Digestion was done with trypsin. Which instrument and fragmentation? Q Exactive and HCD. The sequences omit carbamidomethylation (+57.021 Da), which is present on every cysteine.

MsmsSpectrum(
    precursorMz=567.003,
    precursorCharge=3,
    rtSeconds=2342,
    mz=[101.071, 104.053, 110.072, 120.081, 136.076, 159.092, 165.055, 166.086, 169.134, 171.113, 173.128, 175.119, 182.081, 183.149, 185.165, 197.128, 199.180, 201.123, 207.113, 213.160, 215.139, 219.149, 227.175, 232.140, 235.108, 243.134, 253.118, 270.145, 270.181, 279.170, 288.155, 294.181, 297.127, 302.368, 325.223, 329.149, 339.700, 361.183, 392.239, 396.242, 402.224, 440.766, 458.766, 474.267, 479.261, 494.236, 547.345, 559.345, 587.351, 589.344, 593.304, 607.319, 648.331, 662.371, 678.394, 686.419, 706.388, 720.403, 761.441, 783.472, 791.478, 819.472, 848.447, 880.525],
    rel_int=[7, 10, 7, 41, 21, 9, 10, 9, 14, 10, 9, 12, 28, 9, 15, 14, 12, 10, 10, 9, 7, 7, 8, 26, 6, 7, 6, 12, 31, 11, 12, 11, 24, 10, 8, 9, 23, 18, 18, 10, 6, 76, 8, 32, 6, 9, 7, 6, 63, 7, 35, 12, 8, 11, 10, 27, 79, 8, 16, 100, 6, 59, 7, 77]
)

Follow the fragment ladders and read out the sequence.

The neutral mass calculated from the precursor m/z 567.003 and charge 3+ is 1697.987 Da.

y ladder, starting at 19.018 for water plus a proton, read from the C-terminus:
y1 175.119: +156.101 = R
y2 232.140: +57.021 = G
y3 361.183: +129.043 = E
y4 474.267: +113.084 = L/I
y5 587.351: +113.084 = L/I
y6 686.419: +99.068 = V
y7 783.472: +97.053 = P
y8 880.525: +97.053 = P
Subtracting the last y ion from MH+: 818.47 = an unresolved gap

With a proton (1.007) as the starting point, the b ladder from the N-terminus reads:
b2 213.160: +212.153 = a gap consistent with L/I + V
b4 479.261: +266.101 = a gap consistent with E + H
b5 593.304: +114.043 = N
b6 706.388: +113.084 = L/I
b7 819.472: +113.084 = L/I

What the steps support is [212.153 Da][266.101 Da]NLLPPVLLEGR; they leave the rest open. L = Leu or Ile.

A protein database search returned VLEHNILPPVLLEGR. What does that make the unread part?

The gap of 212.153 is VL, calculated 212.152.
The gap of 266.101 is EH, calculated 266.102.
Peptide mass: 1697.983 Da (calculated).

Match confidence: near certain, 99%
Assignments:
110.072 immonium H
169.134 internal-PV-CO
175.119 y1
185.165 a2
197.128 internal-PV
199.180 internal-IL-CO
213.160 b2
215.139 internal-LE-CO
227.175 internal-IL
232.140 y2
243.134 internal-LE
294.181 y5²⁺
361.183 y3
392.239 y7²⁺
440.766 y8²⁺
458.766 b8²⁺
474.267 y4
479.261 b4
494.236 internal-LEHN
587.351 y5
593.304 b5
678.394 a6
686.419 y6
706.388 b6
783.472 y7
791.478 a7
819.472 b7
880.525 y8